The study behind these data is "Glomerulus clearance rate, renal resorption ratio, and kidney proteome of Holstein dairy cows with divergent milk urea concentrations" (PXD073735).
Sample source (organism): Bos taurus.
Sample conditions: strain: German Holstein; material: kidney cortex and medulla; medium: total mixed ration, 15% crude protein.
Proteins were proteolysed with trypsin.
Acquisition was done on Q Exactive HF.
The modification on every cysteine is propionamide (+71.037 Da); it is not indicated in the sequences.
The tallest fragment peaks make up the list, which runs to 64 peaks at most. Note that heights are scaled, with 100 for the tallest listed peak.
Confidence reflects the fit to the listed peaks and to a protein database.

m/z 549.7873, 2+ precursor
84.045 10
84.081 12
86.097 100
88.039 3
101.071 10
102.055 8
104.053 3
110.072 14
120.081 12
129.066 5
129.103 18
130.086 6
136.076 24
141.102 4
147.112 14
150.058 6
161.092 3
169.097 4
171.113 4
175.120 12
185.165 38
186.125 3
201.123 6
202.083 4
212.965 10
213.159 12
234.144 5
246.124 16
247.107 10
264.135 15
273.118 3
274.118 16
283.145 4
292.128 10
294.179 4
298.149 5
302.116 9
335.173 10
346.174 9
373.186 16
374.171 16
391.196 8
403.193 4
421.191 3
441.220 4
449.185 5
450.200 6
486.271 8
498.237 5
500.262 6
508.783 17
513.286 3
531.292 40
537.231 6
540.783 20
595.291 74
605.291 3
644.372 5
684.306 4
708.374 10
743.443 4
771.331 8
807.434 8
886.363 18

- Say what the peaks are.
  147.11 = y1 +K; 294.18 = y2 +F; 441.22 = y3 +M(ox); 498.24 = y4 +G; 595.29 = y5 +P; 298.15 = y5++; 708.37 = y6 +I; 807.43 = y7 +V; 292.13 = b2 +QY; 391.20 = b3 +V; 129.10 = y1-H2O; 130.09 = y1-NH3; 531.29 = y5-CH4SO; 644.37 = y6-CH4SO; 346.17 = y6-NH3++; 743.44 = y7-CH4SO; 274.12 = b2-H2O; 373.19 = b3-H2O; 374.17 = b3-NH3; 486.27 = b4-H2O; 101.07 = a1; 264.14 = a2; 540.78 = prec-H2O++; 185.17 = int. VI-CO; 213.16 = int. VI; 302.12 = int. PGM(ox); 449.19 = int. PGM(ox)F; 84.05 = imm. Q-NH3; 84.08 = imm. K-NH3; 86.10 = imm. L/I; 104.05 = imm. M; 120.08 = imm. F; 136.08 = imm. Y

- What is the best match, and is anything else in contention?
  QYVIPGM(ox)FK
Certainty: very strong